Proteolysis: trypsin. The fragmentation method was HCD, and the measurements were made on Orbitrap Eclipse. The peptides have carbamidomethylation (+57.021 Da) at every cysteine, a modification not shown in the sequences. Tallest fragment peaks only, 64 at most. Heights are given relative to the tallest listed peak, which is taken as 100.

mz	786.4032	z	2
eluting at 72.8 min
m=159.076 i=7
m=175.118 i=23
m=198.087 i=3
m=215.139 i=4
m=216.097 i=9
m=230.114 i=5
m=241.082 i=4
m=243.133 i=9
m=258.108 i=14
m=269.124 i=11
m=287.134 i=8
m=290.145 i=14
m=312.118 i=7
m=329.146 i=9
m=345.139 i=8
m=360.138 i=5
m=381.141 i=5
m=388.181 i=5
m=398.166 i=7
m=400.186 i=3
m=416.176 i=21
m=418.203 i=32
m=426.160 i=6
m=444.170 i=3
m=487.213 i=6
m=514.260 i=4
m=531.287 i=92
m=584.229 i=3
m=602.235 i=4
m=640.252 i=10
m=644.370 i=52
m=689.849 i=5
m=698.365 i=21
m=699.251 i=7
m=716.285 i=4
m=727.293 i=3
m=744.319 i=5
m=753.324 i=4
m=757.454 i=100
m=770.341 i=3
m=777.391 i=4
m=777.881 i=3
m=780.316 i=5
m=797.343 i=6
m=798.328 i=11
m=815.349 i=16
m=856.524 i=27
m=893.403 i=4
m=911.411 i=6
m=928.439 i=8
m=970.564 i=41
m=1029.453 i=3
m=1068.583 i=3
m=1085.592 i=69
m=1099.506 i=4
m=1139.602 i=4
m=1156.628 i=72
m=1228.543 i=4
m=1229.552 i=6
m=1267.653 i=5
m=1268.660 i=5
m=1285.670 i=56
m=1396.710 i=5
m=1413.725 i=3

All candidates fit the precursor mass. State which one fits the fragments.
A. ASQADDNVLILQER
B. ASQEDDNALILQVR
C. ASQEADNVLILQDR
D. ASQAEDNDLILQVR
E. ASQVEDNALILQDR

The answer is C. Per candidate, the matched b and y ions number 6 for A, 7 for B, 20 for C, 11 for D and 13 for E.

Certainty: 99%
Annotation: 159.08 [b2]; 175.12 [y1]; 198.09 [int SQ-H2O]; 216.10 [int SQ]; 230.11 [int QE-CO]; 258.11 [int QE]; 269.12 [b3-H2O]; 287.13 [b3]; 290.15 [y2]; 329.15 [int QEA]; 345.14 [int SQE]; 388.18 [a4]; 398.17 [b4-H2O]; 416.18 [b4]; 418.20 [y3]; 444.17 [int QEAD]; 487.21 [b5]; 514.26 [y4-NH3]; 531.29 [y4]; 584.23 [b6-H2O]; 602.24 [b6]; 644.37 [y5]; 698.37 [y12-H2O++]; 699.25 [b7-NH3]; 716.29 [b7]; 757.45 [y6]; 777.39 [precursor-H2O++]; 797.34 [b8-H2O]; 798.33 [b8-NH3]; 815.35 [b8]; 856.52 [y7]; 911.41 [b9-NH3]; 928.44 [b9]; 970.56 [y8]; 1085.59 [y9]; 1139.60 [y10-NH3]; 1156.63 [y10]; 1267.65 [y11-H2O]; 1268.66 [y11-H2O iso1]; 1285.67 [y11]; 1396.71 [y12-NH3]; 1413.73 [y12]